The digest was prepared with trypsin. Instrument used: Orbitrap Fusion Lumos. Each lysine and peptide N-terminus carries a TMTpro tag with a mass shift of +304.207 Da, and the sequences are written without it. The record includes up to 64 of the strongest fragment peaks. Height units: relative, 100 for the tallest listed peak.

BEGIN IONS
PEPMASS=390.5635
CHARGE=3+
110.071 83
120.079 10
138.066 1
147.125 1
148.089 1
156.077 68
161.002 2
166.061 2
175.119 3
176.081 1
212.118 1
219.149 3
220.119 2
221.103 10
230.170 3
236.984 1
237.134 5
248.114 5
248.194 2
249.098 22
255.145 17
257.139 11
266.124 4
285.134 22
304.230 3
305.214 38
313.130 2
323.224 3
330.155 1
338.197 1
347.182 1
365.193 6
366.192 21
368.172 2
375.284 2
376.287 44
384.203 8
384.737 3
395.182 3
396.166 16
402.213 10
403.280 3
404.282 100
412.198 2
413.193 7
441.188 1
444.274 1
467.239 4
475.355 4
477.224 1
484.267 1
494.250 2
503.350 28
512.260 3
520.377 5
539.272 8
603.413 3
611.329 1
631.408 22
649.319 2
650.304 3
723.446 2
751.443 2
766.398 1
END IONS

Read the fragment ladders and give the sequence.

Precursor (3+) at m/z 390.5635: neutral mass 1168.669 Da.

y series, reading in from the C-terminus, initial value water plus a proton (19.018):
y1 156.077: +137.059 = H
y2 255.145: +99.068 = V
y3 402.213: +147.068 = F
y4 539.272: +137.059 = H
y6 766.398: +227.126 = a gap that may be A + R, or L/I + N, or Q + V (this step gives no order)
Last y ion to MH+: 403.28 = V with the terminal +304.21

b series (read from the N-terminus; start 1.007, a proton):
b1 404.282: +403.275 = V with the terminal +304.21
b2 503.350: +99.068 = V
b3 631.408: +128.058 = Q

Result: VVQHFVH, 1168.668 Da (calculated).

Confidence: 0.99
Assignments: {"110.071": "immonium H", "120.079": "immonium F", "138.066": "y1-H2O", "156.077": "y1", "237.134": "y2-H2O", "255.145": "y2", "257.139": "internal HF-CO", "266.124": "internal QH", "285.134": "internal HF", "305.214": "whole tag", "365.193": "internal VQH", "376.287": "a1", "384.203": "y3-H2O", "384.737": "b4++", "402.213": "y3", "404.282": "b1", "413.193": "internal QHF", "475.355": "a2", "503.350": "b2", "512.260": "internal VQHF", "539.272": "y4", "603.413": "a3", "631.408": "b3", "650.304": "y5-NH3", "751.443": "b4-NH3", "766.398": "y6"}